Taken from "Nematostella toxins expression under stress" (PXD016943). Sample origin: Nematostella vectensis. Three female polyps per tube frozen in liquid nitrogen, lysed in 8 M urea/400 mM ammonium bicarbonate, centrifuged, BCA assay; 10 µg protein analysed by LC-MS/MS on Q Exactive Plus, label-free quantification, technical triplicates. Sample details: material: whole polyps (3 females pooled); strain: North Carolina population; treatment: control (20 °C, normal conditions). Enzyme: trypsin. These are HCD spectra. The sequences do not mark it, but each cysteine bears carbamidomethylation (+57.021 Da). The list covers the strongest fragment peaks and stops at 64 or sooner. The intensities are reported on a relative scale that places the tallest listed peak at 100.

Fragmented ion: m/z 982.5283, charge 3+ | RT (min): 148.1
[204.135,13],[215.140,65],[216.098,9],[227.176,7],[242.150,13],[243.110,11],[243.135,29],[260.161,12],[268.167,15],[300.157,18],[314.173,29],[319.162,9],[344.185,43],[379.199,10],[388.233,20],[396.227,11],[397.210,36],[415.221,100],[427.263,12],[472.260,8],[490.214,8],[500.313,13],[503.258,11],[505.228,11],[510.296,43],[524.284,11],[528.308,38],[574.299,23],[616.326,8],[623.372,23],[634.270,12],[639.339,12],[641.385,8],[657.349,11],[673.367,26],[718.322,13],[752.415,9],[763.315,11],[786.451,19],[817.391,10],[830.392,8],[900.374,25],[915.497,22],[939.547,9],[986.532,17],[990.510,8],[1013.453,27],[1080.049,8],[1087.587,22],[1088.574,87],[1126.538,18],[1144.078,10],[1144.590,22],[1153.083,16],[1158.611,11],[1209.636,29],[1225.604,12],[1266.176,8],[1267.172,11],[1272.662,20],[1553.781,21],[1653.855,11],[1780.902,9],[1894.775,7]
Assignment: TIEAILEPVAQQVSQLVILHEEGEDGK (near certain, 99%)
PTMs: none
Chemical formula: C129H213N33O45
Mass error: +8.1 ppm
Intensity explained: 70%
Bond coverage: 18 of 26
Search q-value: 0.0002
Protein: Vinculin (NEMVEDRAFT_v1g245872, A7SKI3)
Location: 8-34
Species: Nematostella vectensis
Precursor neutral mass: 2944.563 Da
Residues whose order the peaks leave open: T1-I2, P8-V9, A10-Q11, Q12-V13, S14-L16, G23-E24, G26-K27
Fragment ions:
| m/z | ion |
|---|---|
| 204.135 | y2+ |
| 215.140 | b2+ |
| 216.098 | int(SQ) |
| 227.176 | int(IL) |
| 242.150 | int(QL) |
| 243.135 | int(IE) |
| 268.167 | int(PVA) |
| 314.173 | int(IEA) |
| 319.162 | y3+ |
| 344.185 | b3+ |
| 396.227 | int(PVAQ) |
| 397.210 | b4-H2O+ |
| 415.221 | b4+ |
| 500.313 | a5+ |
| 505.228 | y5+ |
| 510.296 | b5-H2O+ |
| 524.284 | int(PVAQQ) |
| 528.308 | b5+ |
| 623.372 | b6-H2O+ |
| 634.270 | y6+ |
| 641.385 | b6+ |
| 752.415 | b7-H2O+ |
| 763.315 | y7+ |
| 900.374 | y8+ |
| 990.510 | y18++ |
| 1013.453 | y9+ |
| 1080.049 | y20-NH3++ |
| 1088.574 | y20++ |
| 1126.538 | y10+ |
| 1144.078 | y21-H2O++ |
| 1144.590 | y21-NH3++ |
| 1153.083 | y21++ |
| 1209.636 | y22++ |
| 1225.604 | y11+ |
| 1266.176 | y23++ |
| 1553.781 | y14+ |
| 1780.902 | y16+ |